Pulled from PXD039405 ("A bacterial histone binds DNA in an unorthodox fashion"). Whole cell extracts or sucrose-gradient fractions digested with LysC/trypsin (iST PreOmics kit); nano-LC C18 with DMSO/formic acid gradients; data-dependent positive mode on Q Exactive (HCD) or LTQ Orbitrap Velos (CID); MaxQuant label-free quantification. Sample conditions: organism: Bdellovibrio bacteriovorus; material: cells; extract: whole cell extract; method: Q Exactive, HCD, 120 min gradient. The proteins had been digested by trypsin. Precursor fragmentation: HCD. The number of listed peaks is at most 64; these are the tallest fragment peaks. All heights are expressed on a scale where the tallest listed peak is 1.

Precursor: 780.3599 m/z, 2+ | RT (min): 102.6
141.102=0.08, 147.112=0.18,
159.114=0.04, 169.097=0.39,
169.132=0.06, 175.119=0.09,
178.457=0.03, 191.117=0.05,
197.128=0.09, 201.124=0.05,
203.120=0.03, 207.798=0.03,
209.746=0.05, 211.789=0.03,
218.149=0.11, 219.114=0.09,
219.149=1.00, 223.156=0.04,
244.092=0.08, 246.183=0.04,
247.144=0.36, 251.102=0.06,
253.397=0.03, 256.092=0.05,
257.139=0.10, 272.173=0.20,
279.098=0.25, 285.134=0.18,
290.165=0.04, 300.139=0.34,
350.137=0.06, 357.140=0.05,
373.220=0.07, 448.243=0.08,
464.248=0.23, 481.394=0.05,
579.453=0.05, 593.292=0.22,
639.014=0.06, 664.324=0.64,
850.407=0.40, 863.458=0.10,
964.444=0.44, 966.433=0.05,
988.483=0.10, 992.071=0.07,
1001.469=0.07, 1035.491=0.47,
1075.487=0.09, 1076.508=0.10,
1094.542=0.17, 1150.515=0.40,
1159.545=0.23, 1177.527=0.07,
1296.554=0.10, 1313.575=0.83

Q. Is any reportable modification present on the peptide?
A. No modification to report.

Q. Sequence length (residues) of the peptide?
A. Number of residues: 13.

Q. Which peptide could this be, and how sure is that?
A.
- FVYDANWAESTTR	99%

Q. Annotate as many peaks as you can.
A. 175.12 = y_1, 219.15 = a_2, 247.14 = b_2, 251.10 = int YD-CO, 279.10 = int YD, 350.14 = int YDA, 464.25 = y_4, 593.29 = y_5, 664.32 = y_6, 850.41 = y_7, 964.44 = y_8, 1035.49 = y_9, 1150.52 = y_10, 1296.55 = y_11-NH3, 1313.58 = y_11

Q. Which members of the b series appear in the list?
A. b2.

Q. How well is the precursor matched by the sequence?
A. Using the theoretical m/z of 780.3599, one obtains an error of 0.0 ppm.